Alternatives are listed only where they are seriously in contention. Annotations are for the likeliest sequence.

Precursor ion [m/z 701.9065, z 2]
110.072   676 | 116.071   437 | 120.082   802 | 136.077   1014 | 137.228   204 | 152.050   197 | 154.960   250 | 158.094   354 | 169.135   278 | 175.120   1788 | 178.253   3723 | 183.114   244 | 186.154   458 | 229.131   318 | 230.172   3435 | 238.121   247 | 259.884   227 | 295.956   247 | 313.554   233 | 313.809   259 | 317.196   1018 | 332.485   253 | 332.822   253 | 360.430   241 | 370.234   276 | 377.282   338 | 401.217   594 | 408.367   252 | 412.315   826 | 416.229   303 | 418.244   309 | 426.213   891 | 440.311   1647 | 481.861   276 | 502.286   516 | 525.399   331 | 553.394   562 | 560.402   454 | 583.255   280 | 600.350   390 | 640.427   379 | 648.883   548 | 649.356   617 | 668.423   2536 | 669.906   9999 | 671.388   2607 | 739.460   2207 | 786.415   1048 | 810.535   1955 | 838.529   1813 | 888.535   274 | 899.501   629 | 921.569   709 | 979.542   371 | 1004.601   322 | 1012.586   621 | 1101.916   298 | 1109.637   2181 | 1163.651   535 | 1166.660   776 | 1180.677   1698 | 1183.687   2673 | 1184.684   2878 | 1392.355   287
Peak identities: y1 = 175.120; y3 = 317.196; y4 = 418.244; b2 = 440.311; b3 = 553.394; b4 = 668.423; b5 = 739.460; b6 = 838.529; y1-NH3 = 158.094; y2-NH3 = 229.131; y4-NH3 = 401.217; y6-CH4SO = 600.350; y7-CH4SO = 671.388; y8-CH4SO = 786.415; y9-CH4SO = 899.501; y10-CH4SO = 1012.586; b7-CH4SO = 921.569; a2 = 412.315; a3 = 525.399; a4 = 640.427; a6 = 810.535; precursor-CH4SO++ = 669.906; tag ion = 230.172
Candidate: [+229.1629]-PLIDAVM[+15.9949]TAAR
Confidence: 99%
Other contenders: nothing close
Formula: C58[13C]4H108N15[15N]O18S | Matched intensity: 57% | Backbone bonds with an ion: 8 of 10 | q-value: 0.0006 | From protein: Aldehyde oxidase and xanthine dehydrogenase molybdopterin binding (Dhaf_3146, B8G1B6) | Position in protein: 144-154 | Organism: Desulfitobacterium hafniense | Measured neutral mass: 1401.798 Da | Stretches of unproven order: P1-L2

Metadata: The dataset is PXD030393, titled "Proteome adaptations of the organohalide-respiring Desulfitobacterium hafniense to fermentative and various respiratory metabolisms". Organism(s): Desulfitobacterium hafniense DCB-2. Conditions of this sample: strain: DCB-2; material: cells; extract: OFF-Gel peptide fraction; fraction: 04. The proteins underwent trypsin digestion. Fragmentation by HCD; spectra measured on Orbitrap Fusion Lumos.